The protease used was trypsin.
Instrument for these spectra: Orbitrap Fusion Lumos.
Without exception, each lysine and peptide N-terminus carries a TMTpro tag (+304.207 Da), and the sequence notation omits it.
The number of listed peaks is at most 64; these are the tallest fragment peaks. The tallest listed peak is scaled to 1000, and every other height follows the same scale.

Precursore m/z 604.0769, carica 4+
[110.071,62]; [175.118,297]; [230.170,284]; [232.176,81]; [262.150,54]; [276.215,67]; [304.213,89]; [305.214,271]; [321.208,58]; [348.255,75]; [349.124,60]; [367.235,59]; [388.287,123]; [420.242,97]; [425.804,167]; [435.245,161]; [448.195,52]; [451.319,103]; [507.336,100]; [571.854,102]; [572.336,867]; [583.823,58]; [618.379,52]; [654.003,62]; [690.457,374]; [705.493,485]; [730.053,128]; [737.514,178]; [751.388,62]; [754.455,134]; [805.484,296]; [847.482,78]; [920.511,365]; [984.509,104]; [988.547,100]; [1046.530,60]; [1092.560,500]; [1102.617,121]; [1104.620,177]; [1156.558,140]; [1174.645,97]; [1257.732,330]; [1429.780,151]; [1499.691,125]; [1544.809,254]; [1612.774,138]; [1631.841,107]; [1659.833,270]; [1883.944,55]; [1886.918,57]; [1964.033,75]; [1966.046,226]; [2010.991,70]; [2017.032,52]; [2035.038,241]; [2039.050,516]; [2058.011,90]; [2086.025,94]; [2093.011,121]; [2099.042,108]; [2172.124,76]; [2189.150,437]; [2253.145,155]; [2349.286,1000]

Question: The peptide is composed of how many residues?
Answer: 12 residues in total.

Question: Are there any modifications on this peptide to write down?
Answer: The answer is yes: oxidation on M10.

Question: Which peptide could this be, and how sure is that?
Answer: {"KIYEDGDDDM(+15.99)KR": "99%"}

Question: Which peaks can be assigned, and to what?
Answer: y1 = 175.118; y2(2+) = 304.213; y3 = 754.455; y4(2+) = 435.245; y5 = 984.509; y7 = 1156.558; b1 = 737.514; b2(2+) = 425.804; b3(2+) = 507.336; b4(2+) = 571.854; b5 = 1257.732; b7 = 1429.780; b8 = 1544.809; b9 = 1659.833; y3-CH4SO = 690.457; y4-CH4SO = 805.484; y5-CH4SO = 920.511; y7-CH4SO = 1092.560; y10-CH4SO = 1499.691; y11-CH4SO = 1612.774; a9 = 1631.841; whole tag = 305.214

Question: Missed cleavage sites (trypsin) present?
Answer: The missed-cleavage count is 2, with no cut after K1 and K11.

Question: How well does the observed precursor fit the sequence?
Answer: theoretical_mz=604.0767; error=+0.3 ppm.